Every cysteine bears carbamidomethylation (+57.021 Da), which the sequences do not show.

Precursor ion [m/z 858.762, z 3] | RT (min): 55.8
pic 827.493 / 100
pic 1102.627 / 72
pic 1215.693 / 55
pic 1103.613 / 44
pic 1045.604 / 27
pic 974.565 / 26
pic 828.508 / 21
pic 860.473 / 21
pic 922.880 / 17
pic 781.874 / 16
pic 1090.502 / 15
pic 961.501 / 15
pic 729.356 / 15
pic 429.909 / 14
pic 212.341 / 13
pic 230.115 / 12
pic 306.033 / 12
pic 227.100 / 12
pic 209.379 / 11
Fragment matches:
* 230.115 = internal-QT
* 827.493 = y7+
* 974.565 = y8+
* 1045.604 = y9+
* 1102.627 = y10+
* 1215.693 = y11+
Possible identities: {"YQTTYGNSQGCVLGAFPVLLETR": "uncertain, 60%"}

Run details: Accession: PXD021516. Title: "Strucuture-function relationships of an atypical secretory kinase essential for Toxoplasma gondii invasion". The sample was prepared from Toxoplasma gondii GT1. The proteins underwent trypsin digestion. Instrument = Q Exactive Plus.